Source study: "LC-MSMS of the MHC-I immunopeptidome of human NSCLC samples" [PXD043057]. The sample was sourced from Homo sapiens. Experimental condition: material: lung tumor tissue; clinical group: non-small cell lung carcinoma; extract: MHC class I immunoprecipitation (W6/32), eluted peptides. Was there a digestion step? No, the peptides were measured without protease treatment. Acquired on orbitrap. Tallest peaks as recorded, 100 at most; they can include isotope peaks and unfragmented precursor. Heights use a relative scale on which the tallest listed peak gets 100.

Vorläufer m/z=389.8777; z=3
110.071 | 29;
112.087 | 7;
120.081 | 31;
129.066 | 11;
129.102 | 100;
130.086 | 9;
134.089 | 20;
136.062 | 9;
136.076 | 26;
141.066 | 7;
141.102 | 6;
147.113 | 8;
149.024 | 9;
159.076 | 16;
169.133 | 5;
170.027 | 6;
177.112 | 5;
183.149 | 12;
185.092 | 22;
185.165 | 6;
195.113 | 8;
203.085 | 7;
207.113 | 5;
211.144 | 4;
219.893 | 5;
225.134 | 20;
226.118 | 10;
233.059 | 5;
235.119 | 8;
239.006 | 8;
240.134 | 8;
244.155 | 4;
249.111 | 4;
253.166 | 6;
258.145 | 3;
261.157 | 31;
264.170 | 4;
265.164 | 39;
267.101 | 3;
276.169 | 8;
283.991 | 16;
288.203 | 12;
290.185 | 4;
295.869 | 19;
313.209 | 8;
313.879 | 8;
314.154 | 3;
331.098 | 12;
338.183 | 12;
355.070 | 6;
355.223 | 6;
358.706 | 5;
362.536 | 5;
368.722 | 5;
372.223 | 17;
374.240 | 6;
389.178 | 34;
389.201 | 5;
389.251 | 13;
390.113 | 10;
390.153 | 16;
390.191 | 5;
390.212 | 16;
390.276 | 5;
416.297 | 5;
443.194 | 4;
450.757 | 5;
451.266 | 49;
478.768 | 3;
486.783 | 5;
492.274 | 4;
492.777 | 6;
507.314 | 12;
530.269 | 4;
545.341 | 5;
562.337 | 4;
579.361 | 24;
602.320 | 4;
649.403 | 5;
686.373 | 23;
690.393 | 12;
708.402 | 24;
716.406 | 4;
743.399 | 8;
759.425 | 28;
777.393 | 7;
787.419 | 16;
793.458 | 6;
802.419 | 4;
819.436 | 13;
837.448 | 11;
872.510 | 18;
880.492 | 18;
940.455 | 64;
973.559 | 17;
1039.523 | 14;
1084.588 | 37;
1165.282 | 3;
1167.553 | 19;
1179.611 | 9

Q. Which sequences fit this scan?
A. KVCEEKLRY
Estimated probability: 0.99

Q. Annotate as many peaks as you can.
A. 112.087 imm(R-17); 136.076 imm(Y); 211.144 b2-17; 290.185 y4^2+; 314.154 b3-17; 338.183 y2; 443.194 b4-17; 451.266 y3; 562.337 y4-17; 579.361 y4; 690.393 y5-18; 708.402 y5; 819.436 y6-18; 837.448 y6; 940.455 y7; 1039.523 y8

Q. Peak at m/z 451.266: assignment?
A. The annotation at m/z 451.266 is y3, which stands for the last 3 residues (LRY), charge 1+.

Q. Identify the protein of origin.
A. E3 ubiquitin-protein ligase HECTD3 (HECTD3, Q5T447), residues 836 to 844.